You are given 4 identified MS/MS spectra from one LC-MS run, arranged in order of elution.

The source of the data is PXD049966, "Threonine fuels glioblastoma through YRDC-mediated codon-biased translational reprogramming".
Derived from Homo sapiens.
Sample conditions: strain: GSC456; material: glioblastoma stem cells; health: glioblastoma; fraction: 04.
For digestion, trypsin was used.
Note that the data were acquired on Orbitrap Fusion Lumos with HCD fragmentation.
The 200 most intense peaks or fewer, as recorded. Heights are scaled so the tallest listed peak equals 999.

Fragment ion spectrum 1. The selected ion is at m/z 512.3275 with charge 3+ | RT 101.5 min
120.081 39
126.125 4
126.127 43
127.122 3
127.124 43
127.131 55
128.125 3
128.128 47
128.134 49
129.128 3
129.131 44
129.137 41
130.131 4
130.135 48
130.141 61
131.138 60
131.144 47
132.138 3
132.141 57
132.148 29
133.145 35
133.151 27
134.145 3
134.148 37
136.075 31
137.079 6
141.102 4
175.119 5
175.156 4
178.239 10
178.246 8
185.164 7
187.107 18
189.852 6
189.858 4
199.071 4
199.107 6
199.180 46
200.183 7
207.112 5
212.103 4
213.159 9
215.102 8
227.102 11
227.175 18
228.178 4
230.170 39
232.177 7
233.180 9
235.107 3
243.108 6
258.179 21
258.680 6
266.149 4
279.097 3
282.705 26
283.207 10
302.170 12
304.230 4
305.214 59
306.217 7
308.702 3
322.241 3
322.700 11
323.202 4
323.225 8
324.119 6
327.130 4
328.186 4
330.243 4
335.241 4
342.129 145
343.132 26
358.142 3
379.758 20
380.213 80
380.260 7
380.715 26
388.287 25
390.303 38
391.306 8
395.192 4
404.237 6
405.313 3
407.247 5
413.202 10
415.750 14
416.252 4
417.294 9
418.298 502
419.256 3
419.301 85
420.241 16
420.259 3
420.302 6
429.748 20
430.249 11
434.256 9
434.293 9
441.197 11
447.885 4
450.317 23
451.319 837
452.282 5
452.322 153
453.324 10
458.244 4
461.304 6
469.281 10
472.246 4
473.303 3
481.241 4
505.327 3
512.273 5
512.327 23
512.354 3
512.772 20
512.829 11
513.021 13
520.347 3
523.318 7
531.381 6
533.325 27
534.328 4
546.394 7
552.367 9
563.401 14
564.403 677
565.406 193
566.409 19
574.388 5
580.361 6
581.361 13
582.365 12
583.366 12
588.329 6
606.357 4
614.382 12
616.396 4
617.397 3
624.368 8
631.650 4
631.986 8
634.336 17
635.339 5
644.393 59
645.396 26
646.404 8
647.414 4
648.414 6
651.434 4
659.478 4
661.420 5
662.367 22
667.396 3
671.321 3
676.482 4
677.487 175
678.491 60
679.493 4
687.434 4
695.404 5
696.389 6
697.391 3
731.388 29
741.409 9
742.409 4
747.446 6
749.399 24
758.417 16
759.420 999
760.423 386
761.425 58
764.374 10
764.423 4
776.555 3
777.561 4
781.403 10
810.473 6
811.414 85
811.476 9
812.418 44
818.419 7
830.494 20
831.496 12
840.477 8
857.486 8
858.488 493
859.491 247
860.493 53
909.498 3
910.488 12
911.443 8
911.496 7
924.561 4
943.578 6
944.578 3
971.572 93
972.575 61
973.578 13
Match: (tmtpro)-LPEDVLLK(tmtpro)
Chance of being right: 99%
Calculated monoisotopic mass: 1533.9627 Da; Precursor error: -1.3 ppm; Precursor neutral mass: 1533.961 Da
Fragment ions: 126.125 -> reporter, 126.127 -> reporter, 127.122 -> reporter, 127.124 -> reporter, 127.131 -> reporter, 128.125 -> reporter, 128.128 -> reporter, 128.134 -> reporter, 129.128 -> reporter, 129.131 -> reporter, 129.137 -> reporter, 130.131 -> reporter, 130.135 -> reporter, 130.141 -> reporter, 131.138 -> reporter, 131.144 -> reporter, 132.138 -> reporter, 132.141 -> reporter, 132.148 -> reporter, 133.145 -> reporter, 133.151 -> reporter, 134.145 -> reporter, 134.148 -> reporter, 185.164 -> internal VL-CO, 187.107 -> internal DV-CO, 199.107 -> internal PE-CO, 199.180 -> internal LL-CO, 200.183 -> internal LL-CO isotope, 213.159 -> internal VL, 215.102 -> internal DV, 227.102 -> internal PE, 227.175 -> internal LL, 228.178 -> internal LL isotope, 282.705 -> y2++, 283.207 -> y2++ isotope, 305.214 -> whole tag, 306.217 -> whole tag isotope, 324.119 -> internal PED-H2O, 328.186 -> internal DVL, 342.129 -> internal PED, 343.132 -> internal PED isotope, 390.303 -> a1+, 391.306 -> a1+ isotope, 418.298 -> b1+, 419.301 -> b1+ isotope, 420.302 -> b1+ 2nd isotope, 434.293 -> y1-NH3+, 441.197 -> internal PEDV, 451.319 -> y1+, 452.322 -> y1+ isotope, 453.324 -> y1+ 2nd isotope, 512.327 -> parent+++, 546.394 -> y2-H2O+, 564.403 -> y2+, 565.406 -> y2+ isotope, 566.409 -> y2+ 2nd isotope, 616.396 -> a3+, 617.397 -> a3+ isotope, 644.393 -> b3+, 645.396 -> b3+ isotope, 646.404 -> b3+ 2nd isotope, 659.478 -> y3-H2O+, 677.487 -> y3+, 678.491 -> y3+ isotope, 679.493 -> y3+ 2nd isotope, 741.409 -> b4-H2O+, 742.409 -> b4-H2O+ isotope, 759.420 -> b4+, 760.423 -> b4+ isotope, 761.425 -> b4+ 2nd isotope, 776.555 -> y4+, 830.494 -> a5+, 831.496 -> a5+ isotope, 840.477 -> b5-H2O+, 858.488 -> b5+, 859.491 -> b5+ isotope, 860.493 -> b5+ 2nd isotope, 943.578 -> a6+, 944.578 -> a6+ isotope, 971.572 -> b6+, 972.575 -> b6+ isotope, 973.578 -> b6+ 2nd isotope

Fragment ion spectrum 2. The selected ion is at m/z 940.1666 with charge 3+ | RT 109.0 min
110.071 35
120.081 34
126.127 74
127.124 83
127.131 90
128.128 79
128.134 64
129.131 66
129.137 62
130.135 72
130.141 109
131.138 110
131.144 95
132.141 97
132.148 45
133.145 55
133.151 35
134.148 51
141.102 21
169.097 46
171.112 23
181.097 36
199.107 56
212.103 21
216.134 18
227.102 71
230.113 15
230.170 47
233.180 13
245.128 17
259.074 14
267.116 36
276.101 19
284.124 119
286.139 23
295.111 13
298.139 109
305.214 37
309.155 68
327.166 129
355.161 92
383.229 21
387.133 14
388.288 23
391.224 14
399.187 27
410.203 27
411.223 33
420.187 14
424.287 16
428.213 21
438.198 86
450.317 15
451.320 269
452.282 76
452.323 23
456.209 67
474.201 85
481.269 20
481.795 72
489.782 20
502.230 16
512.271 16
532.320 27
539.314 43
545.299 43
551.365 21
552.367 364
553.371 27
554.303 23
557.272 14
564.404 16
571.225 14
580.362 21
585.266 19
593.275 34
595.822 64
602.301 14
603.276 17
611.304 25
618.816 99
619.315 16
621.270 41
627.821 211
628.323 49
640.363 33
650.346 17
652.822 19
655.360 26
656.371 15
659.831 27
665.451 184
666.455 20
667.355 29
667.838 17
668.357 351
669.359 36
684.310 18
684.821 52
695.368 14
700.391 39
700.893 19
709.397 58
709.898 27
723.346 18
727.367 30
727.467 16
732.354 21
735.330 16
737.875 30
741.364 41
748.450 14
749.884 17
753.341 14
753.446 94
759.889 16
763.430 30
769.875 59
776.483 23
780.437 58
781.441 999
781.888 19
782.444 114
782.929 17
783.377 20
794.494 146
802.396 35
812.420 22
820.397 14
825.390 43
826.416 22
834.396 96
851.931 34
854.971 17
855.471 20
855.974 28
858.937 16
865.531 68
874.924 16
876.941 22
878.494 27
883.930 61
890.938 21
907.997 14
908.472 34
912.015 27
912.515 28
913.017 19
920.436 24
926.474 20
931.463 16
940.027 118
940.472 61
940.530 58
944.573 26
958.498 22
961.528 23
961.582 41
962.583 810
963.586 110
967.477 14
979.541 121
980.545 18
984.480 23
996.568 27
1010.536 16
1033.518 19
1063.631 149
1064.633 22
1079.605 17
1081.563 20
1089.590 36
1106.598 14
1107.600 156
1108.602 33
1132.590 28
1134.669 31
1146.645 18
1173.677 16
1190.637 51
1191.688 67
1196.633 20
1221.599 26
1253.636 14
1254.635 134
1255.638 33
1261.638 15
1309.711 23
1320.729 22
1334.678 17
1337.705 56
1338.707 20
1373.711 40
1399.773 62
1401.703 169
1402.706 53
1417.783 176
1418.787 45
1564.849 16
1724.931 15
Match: (tmtpro)-FSELPTQM(ox)FPEGATPAEITK(tmtpro)
Chance of being right: 99%
Calculated monoisotopic mass: 2817.4756 Da; Precursor error: +0.8 ppm; Precursor neutral mass: 2817.478 Da
Fragment ions: 120.081 -> imm(F), 126.127 -> reporter, 127.124 -> reporter, 127.131 -> reporter, 128.128 -> reporter, 128.134 -> reporter, 129.131 -> reporter, 129.137 -> reporter, 130.135 -> reporter, 130.141 -> reporter, 131.138 -> reporter, 131.144 -> reporter, 132.141 -> reporter, 132.148 -> reporter, 133.145 -> reporter, 133.151 -> reporter, 134.148 -> reporter, 141.102 -> internal PA-CO, 169.097 -> internal PA, 171.112 -> internal PT-CO, 181.097 -> internal PT-H2O, 199.107 -> internal PT, 212.103 -> internal TQ-H2O, 227.102 -> internal PE, 230.113 -> internal TQ, 245.128 -> internal FP, 267.116 -> internal M(ox)F-CO, 276.101 -> internal QM(ox), 284.124 -> internal PEG, 295.111 -> internal M(ox)F, 298.139 -> internal PAE, 305.214 -> whole tag, 309.155 -> internal PTQ-H2O, 327.166 -> internal PTQ, 355.161 -> internal PEGA, 399.187 -> internal TPAE, 411.223 -> internal PAEI, 424.287 -> a1+, 451.320 -> y1+, 452.282 -> b1+, 452.323 -> y1+ isotope, 456.209 -> internal PEGAT, 474.201 -> internal PTQM(ox), 481.795 -> y6++, 512.271 -> internal PAEIT, 532.320 -> y7++, 539.314 -> b2+, 552.367 -> y2+, 553.371 -> y2+ isotope, 621.270 -> internal PTQM(ox)F, 640.363 -> a3+, 650.346 -> b3-H2O+, 665.451 -> y3+, 666.455 -> y3+ isotope, 668.357 -> b3+, 669.359 -> b3+ isotope, 700.391 -> y11-H2O++, 700.893 -> y11-H2O++ isotope, 709.397 -> y11++, 709.898 -> y11++ isotope, 753.446 -> a4+, 763.430 -> b4-H2O+, 776.483 -> y4-H2O+, 781.441 -> b4+, 782.444 -> b4+ isotope, 782.929 -> y12++, 794.494 -> y4+, 865.531 -> y5+, 878.494 -> b5+, 944.573 -> y6-H2O+, 961.528 -> b6-H2O+, 962.583 -> y6+, 963.586 -> y6+ isotope, 979.541 -> b6+, 980.545 -> b6+ isotope, 1063.631 -> y7+, 1064.633 -> y7+ isotope, 1079.605 -> a7+, 1089.590 -> b7-H2O+, 1107.600 -> b7+, 1108.602 -> b7+ isotope, 1134.669 -> y8+, 1173.677 -> y9-H2O+, 1190.637 -> b8-CH4SO+, 1191.688 -> y9+, 1254.635 -> b8+, 1255.638 -> b8+ isotope, 1320.729 -> y10+, 1337.705 -> b9-CH4SO+, 1338.707 -> b9-CH4SO+ isotope, 1373.711 -> a9+, 1399.773 -> y11-H2O+, 1401.703 -> b9+, 1402.706 -> b9+ isotope, 1417.783 -> y11+, 1418.787 -> y11+ isotope, 1564.849 -> y12+

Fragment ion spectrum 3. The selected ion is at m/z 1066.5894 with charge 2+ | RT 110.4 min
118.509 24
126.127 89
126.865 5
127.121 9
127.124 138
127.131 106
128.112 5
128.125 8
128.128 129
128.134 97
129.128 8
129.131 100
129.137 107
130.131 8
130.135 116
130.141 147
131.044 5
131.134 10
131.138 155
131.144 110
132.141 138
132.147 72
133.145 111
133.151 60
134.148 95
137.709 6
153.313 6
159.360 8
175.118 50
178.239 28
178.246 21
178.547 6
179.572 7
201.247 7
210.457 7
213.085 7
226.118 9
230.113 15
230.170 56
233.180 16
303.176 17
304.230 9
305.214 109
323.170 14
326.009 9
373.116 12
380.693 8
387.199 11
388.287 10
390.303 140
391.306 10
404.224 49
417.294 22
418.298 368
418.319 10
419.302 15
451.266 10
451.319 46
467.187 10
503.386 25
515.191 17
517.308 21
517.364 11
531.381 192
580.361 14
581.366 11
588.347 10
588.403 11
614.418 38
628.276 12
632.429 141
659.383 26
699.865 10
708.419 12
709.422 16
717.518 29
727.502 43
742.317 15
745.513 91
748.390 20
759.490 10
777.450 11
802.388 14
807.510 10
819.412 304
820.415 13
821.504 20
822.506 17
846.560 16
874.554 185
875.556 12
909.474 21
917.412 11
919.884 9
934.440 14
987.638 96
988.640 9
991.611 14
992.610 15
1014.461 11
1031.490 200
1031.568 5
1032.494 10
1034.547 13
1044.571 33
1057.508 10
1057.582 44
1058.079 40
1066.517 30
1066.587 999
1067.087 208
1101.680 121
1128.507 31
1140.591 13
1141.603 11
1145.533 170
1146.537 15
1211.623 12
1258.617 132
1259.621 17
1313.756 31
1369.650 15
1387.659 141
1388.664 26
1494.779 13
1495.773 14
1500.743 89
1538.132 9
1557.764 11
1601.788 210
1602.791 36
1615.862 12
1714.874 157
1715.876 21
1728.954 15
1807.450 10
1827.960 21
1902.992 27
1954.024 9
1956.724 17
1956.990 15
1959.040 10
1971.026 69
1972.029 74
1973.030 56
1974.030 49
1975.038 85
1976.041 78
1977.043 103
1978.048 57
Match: (tmtpro)-LITIEINPDC(cam)AAITQR
Chance of being right: 99%
Calculated monoisotopic mass: 2131.1632 Da; Precursor error: +0.5 ppm; Precursor neutral mass: 2131.164 Da
Fragment ions: 126.127 -> reporter, 127.121 -> reporter, 127.124 -> reporter, 127.131 -> reporter, 128.125 -> reporter, 128.128 -> reporter, 128.134 -> reporter, 129.128 -> reporter, 129.131 -> reporter, 129.137 -> reporter, 130.131 -> reporter, 130.135 -> reporter, 130.141 -> reporter, 131.134 -> reporter, 131.138 -> reporter, 131.144 -> reporter, 132.141 -> reporter, 132.147 -> reporter, 133.145 -> reporter, 133.151 -> reporter, 134.148 -> reporter, 175.118 -> y1+, 213.085 -> internal PD, 230.113 -> internal TQ, 303.176 -> y2+, 305.214 -> whole tag, 373.116 -> internal PDC(cam), 387.199 -> y3-NH3+, 390.303 -> a1+, 391.306 -> a1+ isotope, 404.224 -> y3+, 418.298 -> b1+, 419.302 -> b1+ isotope, 503.386 -> a2+, 515.191 -> internal PDC(cam)AA, 517.308 -> y4+, 531.381 -> b2+, 588.347 -> y5+, 614.418 -> b3-H2O+, 628.276 -> internal PDC(cam)AAI, 632.429 -> b3+, 659.383 -> y6+, 717.518 -> a4+, 727.502 -> b4-H2O+, 745.513 -> b4+, 802.388 -> y7-NH3+, 819.412 -> y7+, 820.415 -> y7+ isotope, 846.560 -> a5+, 874.554 -> b5+, 875.556 -> b5+ isotope, 917.412 -> y8-NH3+, 934.440 -> y8+, 987.638 -> b6+, 988.640 -> b6+ isotope, 1014.461 -> y9-NH3+, 1031.490 -> y9+, 1032.494 -> y9+ isotope, 1057.582 -> parent-H2O++, 1058.079 -> parent-H2O++ isotope, 1066.587 -> parent++, 1067.087 -> parent++ isotope, 1101.680 -> b7+, 1128.507 -> y10-NH3+, 1145.533 -> y10+, 1146.537 -> y10+ isotope, 1258.617 -> y11+, 1259.621 -> y11+ isotope, 1313.756 -> b9+, 1369.650 -> y12-H2O+, 1387.659 -> y12+, 1388.664 -> y12+ isotope, 1500.743 -> y13+, 1601.788 -> y14+, 1602.791 -> y14+ isotope, 1615.862 -> b12+, 1714.874 -> y15+, 1715.876 -> y15+ isotope, 1728.954 -> b13+

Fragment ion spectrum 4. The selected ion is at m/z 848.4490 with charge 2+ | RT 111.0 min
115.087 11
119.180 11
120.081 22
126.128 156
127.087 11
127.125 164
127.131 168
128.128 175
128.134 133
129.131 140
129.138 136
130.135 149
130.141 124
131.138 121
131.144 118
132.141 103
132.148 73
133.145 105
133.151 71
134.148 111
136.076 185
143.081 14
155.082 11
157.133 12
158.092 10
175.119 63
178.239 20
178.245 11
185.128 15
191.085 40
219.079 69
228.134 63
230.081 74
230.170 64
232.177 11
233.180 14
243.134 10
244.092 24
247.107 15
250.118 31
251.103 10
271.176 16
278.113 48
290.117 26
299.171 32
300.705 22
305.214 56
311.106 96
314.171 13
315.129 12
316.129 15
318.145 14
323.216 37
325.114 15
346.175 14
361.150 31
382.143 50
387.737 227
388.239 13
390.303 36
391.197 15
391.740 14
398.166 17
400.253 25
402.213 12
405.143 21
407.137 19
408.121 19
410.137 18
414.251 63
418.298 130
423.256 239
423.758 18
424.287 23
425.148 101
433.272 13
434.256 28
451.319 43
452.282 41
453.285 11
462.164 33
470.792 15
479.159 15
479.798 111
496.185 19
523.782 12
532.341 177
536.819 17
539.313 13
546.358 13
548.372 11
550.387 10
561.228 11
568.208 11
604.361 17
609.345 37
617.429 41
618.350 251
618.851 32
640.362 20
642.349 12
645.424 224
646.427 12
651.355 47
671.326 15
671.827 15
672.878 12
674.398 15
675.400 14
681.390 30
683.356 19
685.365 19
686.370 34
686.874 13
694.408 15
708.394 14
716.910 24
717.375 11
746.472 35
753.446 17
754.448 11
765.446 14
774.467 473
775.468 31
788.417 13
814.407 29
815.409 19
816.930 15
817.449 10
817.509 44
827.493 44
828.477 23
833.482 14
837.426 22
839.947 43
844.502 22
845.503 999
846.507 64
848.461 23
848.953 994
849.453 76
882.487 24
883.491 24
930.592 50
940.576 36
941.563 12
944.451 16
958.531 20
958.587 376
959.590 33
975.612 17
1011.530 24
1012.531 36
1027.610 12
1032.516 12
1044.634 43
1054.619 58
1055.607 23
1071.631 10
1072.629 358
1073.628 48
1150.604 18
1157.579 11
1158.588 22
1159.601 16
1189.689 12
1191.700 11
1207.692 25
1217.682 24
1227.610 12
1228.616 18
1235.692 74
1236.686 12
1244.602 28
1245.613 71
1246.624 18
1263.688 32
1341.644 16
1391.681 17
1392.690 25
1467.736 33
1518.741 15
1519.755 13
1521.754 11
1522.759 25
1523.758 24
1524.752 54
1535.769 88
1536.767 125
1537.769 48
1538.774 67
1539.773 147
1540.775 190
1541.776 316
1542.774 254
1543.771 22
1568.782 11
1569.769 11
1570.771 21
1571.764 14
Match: (tmtpro)-FSTIEEFSYIR
Chance of being right: 90%
Calculated monoisotopic mass: 1694.8840 Da; Precursor error: -0.3 ppm; Precursor neutral mass: 1694.883 Da
Fragment ions: 120.081 -> imm(F), 126.128 -> reporter, 127.125 -> reporter, 127.131 -> reporter, 128.128 -> reporter, 128.134 -> reporter, 129.131 -> reporter, 129.138 -> reporter, 130.135 -> reporter, 130.141 -> reporter, 131.138 -> reporter, 131.144 -> reporter, 132.141 -> reporter, 132.148 -> reporter, 133.145 -> reporter, 133.151 -> reporter, 134.148 -> reporter, 136.076 -> imm(Y), 158.092 -> y1-NH3+, 175.119 -> y1+, 271.176 -> y2-NH3+, 305.214 -> whole tag, 424.287 -> a1+, 452.282 -> b1+, 453.285 -> b1+ isotope, 539.313 -> b2+, 640.362 -> b3+, 685.365 -> y5+, 753.446 -> b4+, 754.448 -> b4+ isotope, 814.407 -> y6+, 815.409 -> y6+ isotope, 882.487 -> b5+, 883.491 -> b5+ isotope, 1011.530 -> b6+, 1157.579 -> y9+, 1158.588 -> b7+, 1159.601 -> b7+ isotope, 1227.610 -> b8-H2O+, 1244.602 -> y10+